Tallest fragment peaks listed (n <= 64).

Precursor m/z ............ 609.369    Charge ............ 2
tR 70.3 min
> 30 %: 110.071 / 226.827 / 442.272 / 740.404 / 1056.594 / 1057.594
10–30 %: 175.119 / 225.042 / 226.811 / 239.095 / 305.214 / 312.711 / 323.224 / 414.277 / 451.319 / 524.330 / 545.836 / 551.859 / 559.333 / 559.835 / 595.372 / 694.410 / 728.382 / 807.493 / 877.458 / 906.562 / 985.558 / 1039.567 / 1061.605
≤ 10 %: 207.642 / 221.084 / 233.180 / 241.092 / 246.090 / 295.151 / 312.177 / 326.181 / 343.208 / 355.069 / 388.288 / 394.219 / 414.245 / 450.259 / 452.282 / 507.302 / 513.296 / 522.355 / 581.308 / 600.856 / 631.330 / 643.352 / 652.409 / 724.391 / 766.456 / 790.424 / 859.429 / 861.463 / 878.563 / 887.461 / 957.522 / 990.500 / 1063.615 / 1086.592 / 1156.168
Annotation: imm(H) at 110.071, y1 at 175.119, b3 at 694.410, b5 at 906.562, b4 at 807.493, y4 at 524.330, whole tag at 305.214, y2-NH3 at 295.151, precursor-NH3++ at 600.856, b1 at 452.282, y2 at 312.177, y4-NH3 at 507.302, y3-NH3 at 394.219, y6 at 766.456, a5 at 878.563
Ranked matches:
#1 (tmtpro)-FLELVHR	fairly confident
Modifications: a TMTpro tag on the N-terminus
Molecular formula: C51[13C]7H93N13[15N]2O13
Bond coverage: 5 of 6
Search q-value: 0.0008

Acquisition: Enzyme: trypsin. Instrument used: Orbitrap Fusion Lumos.